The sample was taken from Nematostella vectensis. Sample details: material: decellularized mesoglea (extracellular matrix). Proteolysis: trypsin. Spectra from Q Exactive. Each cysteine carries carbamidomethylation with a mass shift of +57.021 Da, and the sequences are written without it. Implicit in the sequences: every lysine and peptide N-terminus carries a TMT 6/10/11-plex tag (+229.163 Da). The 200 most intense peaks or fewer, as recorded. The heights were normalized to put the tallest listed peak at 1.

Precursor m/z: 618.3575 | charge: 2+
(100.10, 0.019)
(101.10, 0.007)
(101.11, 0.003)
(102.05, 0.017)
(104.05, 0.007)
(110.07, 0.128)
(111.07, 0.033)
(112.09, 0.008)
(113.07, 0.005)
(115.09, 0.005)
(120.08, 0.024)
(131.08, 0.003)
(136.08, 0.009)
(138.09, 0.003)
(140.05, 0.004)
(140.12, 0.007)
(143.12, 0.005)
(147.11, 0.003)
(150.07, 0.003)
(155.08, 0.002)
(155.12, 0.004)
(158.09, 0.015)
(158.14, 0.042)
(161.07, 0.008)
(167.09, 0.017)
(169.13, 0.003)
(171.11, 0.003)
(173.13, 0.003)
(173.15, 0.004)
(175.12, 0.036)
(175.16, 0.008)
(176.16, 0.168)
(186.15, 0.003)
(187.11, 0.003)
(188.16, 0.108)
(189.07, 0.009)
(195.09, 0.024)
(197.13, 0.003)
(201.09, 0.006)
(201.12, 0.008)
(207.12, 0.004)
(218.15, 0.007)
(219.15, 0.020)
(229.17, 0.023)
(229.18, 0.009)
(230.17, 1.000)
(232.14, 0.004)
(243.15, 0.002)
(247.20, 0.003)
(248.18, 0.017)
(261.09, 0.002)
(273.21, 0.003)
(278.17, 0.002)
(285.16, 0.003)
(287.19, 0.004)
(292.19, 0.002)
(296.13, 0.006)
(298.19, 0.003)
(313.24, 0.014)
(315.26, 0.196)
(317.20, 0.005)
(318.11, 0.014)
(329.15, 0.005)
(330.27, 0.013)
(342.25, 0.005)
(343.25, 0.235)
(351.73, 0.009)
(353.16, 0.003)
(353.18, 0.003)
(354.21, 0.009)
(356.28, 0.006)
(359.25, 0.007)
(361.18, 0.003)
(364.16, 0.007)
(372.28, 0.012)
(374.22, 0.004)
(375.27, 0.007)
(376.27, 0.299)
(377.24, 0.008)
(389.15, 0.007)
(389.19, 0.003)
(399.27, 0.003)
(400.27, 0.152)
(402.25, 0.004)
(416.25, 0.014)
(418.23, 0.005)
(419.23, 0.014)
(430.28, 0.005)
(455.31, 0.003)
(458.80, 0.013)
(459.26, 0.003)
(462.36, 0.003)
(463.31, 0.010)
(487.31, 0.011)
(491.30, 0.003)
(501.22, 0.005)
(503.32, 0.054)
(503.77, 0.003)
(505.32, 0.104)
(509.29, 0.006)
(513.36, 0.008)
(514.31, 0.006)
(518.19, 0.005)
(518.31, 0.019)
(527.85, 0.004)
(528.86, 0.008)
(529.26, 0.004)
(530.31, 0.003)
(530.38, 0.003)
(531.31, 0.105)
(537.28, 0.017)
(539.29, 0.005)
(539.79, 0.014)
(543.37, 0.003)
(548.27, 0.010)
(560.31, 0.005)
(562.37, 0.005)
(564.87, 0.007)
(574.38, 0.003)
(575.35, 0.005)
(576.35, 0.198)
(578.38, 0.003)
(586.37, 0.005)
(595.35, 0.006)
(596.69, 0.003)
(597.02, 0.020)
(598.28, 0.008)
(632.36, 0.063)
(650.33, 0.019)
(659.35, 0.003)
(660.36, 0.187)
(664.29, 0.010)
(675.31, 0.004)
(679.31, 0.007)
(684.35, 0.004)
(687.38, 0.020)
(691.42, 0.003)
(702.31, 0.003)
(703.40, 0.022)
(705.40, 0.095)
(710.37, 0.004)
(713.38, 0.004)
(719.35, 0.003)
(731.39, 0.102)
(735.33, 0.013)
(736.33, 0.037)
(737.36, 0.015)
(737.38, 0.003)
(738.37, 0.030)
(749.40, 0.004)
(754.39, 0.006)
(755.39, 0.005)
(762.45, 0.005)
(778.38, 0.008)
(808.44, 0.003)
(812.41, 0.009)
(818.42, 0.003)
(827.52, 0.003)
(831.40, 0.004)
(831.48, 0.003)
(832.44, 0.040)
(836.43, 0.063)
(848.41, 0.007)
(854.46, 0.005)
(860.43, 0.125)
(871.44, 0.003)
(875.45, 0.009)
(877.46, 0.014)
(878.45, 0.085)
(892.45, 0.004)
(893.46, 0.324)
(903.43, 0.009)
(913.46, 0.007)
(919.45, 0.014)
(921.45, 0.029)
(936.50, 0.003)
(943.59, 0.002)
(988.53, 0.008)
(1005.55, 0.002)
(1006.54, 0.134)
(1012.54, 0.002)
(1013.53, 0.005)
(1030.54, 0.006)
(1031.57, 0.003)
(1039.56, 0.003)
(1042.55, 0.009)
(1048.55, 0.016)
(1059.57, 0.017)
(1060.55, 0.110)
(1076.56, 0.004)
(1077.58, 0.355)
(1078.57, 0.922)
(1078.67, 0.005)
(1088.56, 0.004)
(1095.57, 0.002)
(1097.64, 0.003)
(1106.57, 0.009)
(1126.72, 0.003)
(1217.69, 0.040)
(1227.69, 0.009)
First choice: LGMEAEK
Match confidence: very high
PTMs: only the fixed ones
Chemical formula: C48[13C]8H96N10[15N]2O16S
Theoretical neutral mass: 1234.6997 Da
Share of listed intensity explained: 51%
Taxon: Nematostella vectensis
Peak annotations: 102.05 = E immonium, 104.05 = M immonium, 230.17 = tag ion, 315.26 = a1, 318.11 = int. GME, 343.25 = b1, 359.25 = y1-NH3, 372.28 = a2, 376.27 = y1, 389.15 = int. GMEA, 400.27 = b2, 487.31 = y2-H2O, 503.32 = a3, 505.32 = y2, 531.31 = b3, 576.35 = y3, 632.36 = a4, 660.36 = b4, 687.38 = y4-H2O, 703.40 = a5, 705.40 = y4, 713.38 = b5-H2O, 731.39 = b5, 818.42 = y5-H2O, 832.44 = a6, 836.43 = y5, 860.43 = b6, 875.45 = y6-H2O, 893.46 = y6